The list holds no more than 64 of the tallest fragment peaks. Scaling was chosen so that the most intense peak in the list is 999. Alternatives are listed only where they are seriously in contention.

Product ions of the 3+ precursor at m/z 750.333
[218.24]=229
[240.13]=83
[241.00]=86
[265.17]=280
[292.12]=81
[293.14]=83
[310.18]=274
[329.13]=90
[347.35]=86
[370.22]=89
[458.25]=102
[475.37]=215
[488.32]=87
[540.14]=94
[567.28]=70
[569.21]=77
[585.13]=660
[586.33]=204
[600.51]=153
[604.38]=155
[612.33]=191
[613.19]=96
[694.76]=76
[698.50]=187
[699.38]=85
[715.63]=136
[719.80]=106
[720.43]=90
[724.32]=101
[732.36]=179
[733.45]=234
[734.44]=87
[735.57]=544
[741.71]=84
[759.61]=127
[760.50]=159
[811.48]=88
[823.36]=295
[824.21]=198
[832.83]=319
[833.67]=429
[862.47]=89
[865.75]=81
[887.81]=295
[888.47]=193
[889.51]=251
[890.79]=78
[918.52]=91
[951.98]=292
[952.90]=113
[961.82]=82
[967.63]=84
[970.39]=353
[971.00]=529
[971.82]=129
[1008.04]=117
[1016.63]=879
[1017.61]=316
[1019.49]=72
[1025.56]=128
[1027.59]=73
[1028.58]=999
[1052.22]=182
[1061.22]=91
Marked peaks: 218.24 y2 | 347.35 y3 | 475.37 y4 | 604.38 y5 | 733.45 y6 | 862.47 y7 | 1025.56 y8 | 832.83 y13++ | 890.79 y14++ | 970.39 y15++ | 310.18 b2 | 585.13 b4 | 811.48 b6 | 967.63 b7 | 694.76 b10++ | 823.36 b12++ | 951.98 b14++ | 1016.63 b15++ | 1052.22 b16++ | 567.28 b4-H2O | 293.14 b4++ or b2-NH3 | 734.44 y6 13C
Peptide candidates:
#1 [Carbamidomethyl]-HDC[Carbamidomethyl]DLLREQYEEEQEAK, 75%
#2 H[Carbamidomethyl]DC[Carbamidomethyl]DLLREQYEEEQEAK, 10%
The site of the modification is ambiguous.
Precursor neutral mass: 2247.977 Da

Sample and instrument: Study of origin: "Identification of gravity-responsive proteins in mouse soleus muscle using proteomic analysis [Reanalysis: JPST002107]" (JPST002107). Origin (species): Mus musculus. Proteomic study of mouse soleus muscle under altered gravity (spaceflight, hypergravity and hindlimb unloading) to find gravity-responsive proteins linked to muscle and bone loss. Muscles from male C57BL/6J mice were analysed against matched controls, and soluble and insoluble protein fractions appear to have been measured separately. Digested with trypsin. The peptide ions were fragmented by CID; the mass spectrometer was LTQ Orbitrap Elite. Fragment masses are of low resolution, good to about 0.5 m/z.